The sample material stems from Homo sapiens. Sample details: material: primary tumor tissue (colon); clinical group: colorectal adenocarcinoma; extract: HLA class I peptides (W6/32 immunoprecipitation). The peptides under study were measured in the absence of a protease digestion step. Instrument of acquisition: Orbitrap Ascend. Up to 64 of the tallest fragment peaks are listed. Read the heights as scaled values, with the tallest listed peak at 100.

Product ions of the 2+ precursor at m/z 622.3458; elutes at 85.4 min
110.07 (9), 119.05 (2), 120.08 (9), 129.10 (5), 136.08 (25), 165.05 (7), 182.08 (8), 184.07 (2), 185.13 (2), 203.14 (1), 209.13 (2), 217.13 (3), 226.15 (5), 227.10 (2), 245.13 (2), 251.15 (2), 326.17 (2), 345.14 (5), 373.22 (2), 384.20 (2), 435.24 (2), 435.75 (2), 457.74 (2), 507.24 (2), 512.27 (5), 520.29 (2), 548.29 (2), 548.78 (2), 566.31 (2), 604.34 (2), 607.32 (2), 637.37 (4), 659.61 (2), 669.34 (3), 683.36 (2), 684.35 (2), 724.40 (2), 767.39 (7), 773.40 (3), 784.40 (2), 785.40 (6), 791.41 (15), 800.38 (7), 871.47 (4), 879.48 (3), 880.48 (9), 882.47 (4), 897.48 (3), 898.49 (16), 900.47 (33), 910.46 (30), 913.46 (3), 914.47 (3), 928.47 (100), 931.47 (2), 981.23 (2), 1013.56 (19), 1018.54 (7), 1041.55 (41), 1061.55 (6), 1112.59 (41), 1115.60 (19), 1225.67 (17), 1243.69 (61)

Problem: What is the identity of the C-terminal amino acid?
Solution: Leucine or isoleucine, symbol L/I.

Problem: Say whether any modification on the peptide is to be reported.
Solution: No, there is none to report.

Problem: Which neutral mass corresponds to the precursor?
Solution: Multiplying (m/z − 1.00728) by 2 gives a neutral mass of 1242.677 Da.

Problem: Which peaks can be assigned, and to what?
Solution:
- y2, 203.14
- y6, 637.37
- y7, 724.40
- y8, 871.47
- y9, 1018.54
- y10, 1115.60
- b2, 226.15
- b3, 373.22
- b4, 520.29
- b5, 607.32
- b7, 791.41
- b8, 928.47
- b9, 1041.55
- b10, 1112.59
- y2-H2O, 185.13
- b2-NH3, 209.13
- b7-H2O, 773.40
- b8-H2O, 910.46
- b9-H2O^2, 512.27
- a8, 900.47
- a9, 1013.56
- p, 1243.69
- PF-CO internal, 217.13
- PF internal, 245.13
- HI internal, 251.15
- PSHI internal, 435.24
- immonium H, 110.07
- immonium F, 120.08

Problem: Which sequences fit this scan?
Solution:
1) KPFFSPSHIAL 99%